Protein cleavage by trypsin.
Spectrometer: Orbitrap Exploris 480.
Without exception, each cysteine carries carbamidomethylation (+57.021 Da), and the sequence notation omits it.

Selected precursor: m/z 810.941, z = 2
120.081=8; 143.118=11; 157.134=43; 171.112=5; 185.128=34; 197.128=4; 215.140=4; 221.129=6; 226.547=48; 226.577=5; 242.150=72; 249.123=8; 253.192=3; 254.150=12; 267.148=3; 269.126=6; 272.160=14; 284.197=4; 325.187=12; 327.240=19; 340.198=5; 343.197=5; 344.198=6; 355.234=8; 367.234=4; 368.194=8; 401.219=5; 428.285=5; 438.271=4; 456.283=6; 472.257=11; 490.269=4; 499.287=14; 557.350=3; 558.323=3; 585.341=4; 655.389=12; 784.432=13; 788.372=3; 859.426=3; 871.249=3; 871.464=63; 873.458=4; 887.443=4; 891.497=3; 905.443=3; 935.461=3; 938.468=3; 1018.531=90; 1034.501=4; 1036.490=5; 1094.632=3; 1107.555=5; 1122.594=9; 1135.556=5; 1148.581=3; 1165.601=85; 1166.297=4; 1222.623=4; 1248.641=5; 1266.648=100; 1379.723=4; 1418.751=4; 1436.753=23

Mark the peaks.
499.287 = y5 | 655.389 = y6 +R | 784.432 = y7 +E | 871.464 = y8 +S | 1018.531 = y9 +F | 1165.601 = y10 +F | 1266.648 = y11 +T | 1379.723 = y12 +L | 1436.753 = y13 +G | 185.128 = b2 +AL | 242.150 = b3 +G | 355.234 = b4 +L | 456.283 = b5 +T | 1122.594 = b10 | 1148.581 = y10-NH3 | 1248.641 = y11-H2O | 1418.751 = y13-H2O | 438.271 = b5-H2O | 585.341 = b6-H2O | 157.134 = a2 | 327.240 = a4 | 428.285 = a5 | 143.118 = internal LG-CO | 171.112 = internal LG | 197.128 = internal LT-H2O | 215.140 = internal LT | 221.129 = internal TF-CO | 249.123 = internal TF | 254.150 = internal GLT-H2O | 269.126 = internal PGN | 272.160 = internal GLT | 284.197 = internal LGL | 368.194 = internal PGNV | 120.081 = imm. F

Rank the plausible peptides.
{"ALGLTFFSERPGNVL": "very strong"}